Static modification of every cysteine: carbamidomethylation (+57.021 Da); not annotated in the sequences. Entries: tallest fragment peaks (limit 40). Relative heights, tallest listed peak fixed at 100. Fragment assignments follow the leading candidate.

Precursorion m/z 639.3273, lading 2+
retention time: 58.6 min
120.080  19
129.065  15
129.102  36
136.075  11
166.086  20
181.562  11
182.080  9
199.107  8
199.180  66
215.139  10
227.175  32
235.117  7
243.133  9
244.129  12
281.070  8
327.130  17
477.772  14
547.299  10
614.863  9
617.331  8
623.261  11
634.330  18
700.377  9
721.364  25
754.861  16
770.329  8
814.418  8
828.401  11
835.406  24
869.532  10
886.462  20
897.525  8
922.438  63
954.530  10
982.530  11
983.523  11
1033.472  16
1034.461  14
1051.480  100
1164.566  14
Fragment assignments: 547.299: y4, 634.330: y5 +S, 721.364: y6 +S, 835.406: y7 +N, 922.438: y8 +S, 1051.480: y9 +E, 1164.566: y10 +L, 227.175: b2 +LL, 1033.472: y9-18, 1034.461: y9-17, 199.180: a2, 215.139: internal LE-28, 243.133: internal LE
Leading candidate: LLESNSSSVRW 0.99
Mods: none; Chemical formula: C55H88N16O19; Theoretical neutral mass: 1276.6412 Da; Precursor mass error: -0.9 ppm; Cleavages seen: 7 of 10; Protein match: E3 ubiquitin-protein ligase UBR4 (UBR4, Q5T4S7); Location: 3416-3426; Order not shown by the fragments: S8-W11

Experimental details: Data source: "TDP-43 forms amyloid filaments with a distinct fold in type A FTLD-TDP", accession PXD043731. The sample under study is from Homo sapiens. enzyme=chymotrypsin. Note that the data were acquired on Orbitrap Eclipse with HCD fragmentation.